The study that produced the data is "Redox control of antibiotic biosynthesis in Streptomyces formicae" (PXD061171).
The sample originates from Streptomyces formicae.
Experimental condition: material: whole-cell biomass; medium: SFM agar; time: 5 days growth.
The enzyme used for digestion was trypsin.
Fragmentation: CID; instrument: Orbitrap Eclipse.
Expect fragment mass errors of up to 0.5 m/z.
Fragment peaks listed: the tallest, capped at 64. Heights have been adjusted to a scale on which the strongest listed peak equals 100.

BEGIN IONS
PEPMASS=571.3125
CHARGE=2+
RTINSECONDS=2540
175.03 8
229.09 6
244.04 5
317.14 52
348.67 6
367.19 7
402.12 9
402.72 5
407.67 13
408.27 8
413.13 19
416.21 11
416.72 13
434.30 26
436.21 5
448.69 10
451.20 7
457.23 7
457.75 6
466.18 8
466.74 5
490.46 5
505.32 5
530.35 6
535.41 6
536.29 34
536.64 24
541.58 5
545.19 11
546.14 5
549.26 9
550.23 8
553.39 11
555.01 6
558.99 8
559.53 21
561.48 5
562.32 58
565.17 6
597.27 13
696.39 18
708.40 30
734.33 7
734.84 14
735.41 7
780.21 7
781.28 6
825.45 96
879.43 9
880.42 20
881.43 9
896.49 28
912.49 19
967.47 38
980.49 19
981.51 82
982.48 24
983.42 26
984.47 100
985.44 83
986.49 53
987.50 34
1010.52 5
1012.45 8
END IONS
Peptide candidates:
1. [TMTpro]-EYVEAAR [99%]
Formula: C44[13C]7H81N11[15N]2O16; Theoretical neutral mass: 1140.6100 Da; Mass error: +0.4 ppm; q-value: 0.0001; Precursor neutral mass: 1140.610 Da; Stretches of unproven order: none
Explained peaks:
175.03,y1
229.09,y2-NH3
317.14,y3
434.30,b1
545.19,y5
546.14,y5 isotope
562.32,p-H2O 2+
597.27,b2
696.39,b3
708.40,y6
825.45,b4
896.49,b5
967.47,b6